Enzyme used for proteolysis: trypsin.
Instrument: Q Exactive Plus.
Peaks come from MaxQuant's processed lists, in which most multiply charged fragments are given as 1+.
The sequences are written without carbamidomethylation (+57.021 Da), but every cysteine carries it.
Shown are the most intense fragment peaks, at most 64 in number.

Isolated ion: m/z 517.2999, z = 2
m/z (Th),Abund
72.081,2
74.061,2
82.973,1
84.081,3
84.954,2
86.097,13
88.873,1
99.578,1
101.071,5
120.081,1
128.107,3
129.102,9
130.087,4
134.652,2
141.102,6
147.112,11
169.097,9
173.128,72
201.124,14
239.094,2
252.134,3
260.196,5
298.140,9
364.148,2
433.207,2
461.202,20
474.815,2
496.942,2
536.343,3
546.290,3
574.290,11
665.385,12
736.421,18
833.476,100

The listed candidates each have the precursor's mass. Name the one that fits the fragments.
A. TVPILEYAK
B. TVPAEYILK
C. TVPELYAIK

The answer is B.

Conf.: 99%
Explained peaks:
y1 147.112
y2 260.196
y4 536.343
y5 665.385
y6 736.421
y7 833.476
b2 201.124
y1-H2O 129.102
y1-NH3 130.087
a1 74.061
a2 173.128
internal-PA-CO 141.102
internal-PA 169.097
internal-PAE 298.140
internal-AEY 364.148
internal-PAEY 461.202
internal-PAEYI 574.290
Imm-V 72.081
Imm-K-NH3 84.081
Imm-L/I 86.097